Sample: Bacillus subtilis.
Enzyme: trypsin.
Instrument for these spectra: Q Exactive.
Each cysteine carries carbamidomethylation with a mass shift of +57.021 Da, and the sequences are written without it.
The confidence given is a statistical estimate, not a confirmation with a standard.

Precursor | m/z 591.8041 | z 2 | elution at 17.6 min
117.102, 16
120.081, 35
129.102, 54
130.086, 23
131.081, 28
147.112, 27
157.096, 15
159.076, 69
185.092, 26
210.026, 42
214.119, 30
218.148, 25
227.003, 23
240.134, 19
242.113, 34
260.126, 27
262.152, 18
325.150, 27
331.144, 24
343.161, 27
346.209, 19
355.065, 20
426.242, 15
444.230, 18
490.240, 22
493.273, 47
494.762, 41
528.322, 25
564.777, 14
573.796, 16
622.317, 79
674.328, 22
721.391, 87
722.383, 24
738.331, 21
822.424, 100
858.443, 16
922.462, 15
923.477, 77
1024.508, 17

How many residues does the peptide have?
The peptide has 11 residues.

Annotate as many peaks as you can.
147.112 y1 +K
218.148 y2 +A
346.209 y3 +Q
493.273 y4 +F
622.317 y5 +Q(+0.98)
721.391 y6 +V
822.424 y7 +T
923.477 y8 +T
1024.508 y9 +T
159.076 b2 +TG
260.126 b3 +T
129.102 y1-H2O
130.086 y1-NH3
242.113 b3-H2O
343.161 b4-H2O
131.081 a2
120.081 Imm-F

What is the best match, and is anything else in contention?
1. TGTTTVQ(+0.98)FQAK (confidence 99%)

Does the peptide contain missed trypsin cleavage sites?
The peptide contains none.

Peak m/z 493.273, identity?
m/z 493.273 is identified as y4, representing the last 4 residues (FQAK), charge 1+.